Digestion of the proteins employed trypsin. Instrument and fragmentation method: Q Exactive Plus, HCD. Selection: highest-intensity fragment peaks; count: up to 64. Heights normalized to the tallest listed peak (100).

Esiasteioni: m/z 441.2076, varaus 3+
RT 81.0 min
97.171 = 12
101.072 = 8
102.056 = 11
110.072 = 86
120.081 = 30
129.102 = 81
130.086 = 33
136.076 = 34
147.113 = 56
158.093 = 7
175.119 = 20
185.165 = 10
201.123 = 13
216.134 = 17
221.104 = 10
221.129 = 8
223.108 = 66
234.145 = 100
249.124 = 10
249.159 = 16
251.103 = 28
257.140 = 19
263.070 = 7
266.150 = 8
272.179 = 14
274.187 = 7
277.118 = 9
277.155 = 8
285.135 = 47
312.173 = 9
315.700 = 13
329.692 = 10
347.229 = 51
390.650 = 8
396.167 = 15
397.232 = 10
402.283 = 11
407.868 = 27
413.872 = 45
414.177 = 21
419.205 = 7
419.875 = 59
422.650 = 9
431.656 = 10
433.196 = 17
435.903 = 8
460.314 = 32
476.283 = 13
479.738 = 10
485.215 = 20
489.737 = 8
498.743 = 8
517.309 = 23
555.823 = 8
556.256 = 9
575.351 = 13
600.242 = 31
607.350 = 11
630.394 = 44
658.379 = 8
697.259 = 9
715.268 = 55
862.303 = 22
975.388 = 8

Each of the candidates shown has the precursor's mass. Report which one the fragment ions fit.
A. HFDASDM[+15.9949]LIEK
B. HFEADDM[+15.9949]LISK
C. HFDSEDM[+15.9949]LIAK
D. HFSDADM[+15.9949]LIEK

B (HFEADDM[+15.9949]LISK).

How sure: 0.99
Assignments:
* 102.06 = imm. E
* 110.07 = imm. H
* 120.08 = imm. F
* 129.10 = y1-H2O
* 130.09 = y1-NH3
* 147.11 = y1
* 201.12 = int IS
* 216.13 = y2-H2O
* 234.15 = y2
* 249.12 = int FE-CO
* 257.14 = a2
* 263.07 = int DM[+15.9949]
* 277.12 = int FE
* 285.14 = b2
* 347.23 = y3
* 396.17 = b3-H2O
* 414.18 = b3
* 419.21 = y7++
* 419.88 = precursor-CH4SO+++
* 422.65 = b7-H2O++
* 431.66 = b7++
* 460.31 = y4
* 485.22 = b4
* 600.24 = b5
* 607.35 = y5
* 658.38 = y6-CH4SO
* 697.26 = b6-H2O
* 715.27 = b6
* 862.30 = b7
* 975.39 = b8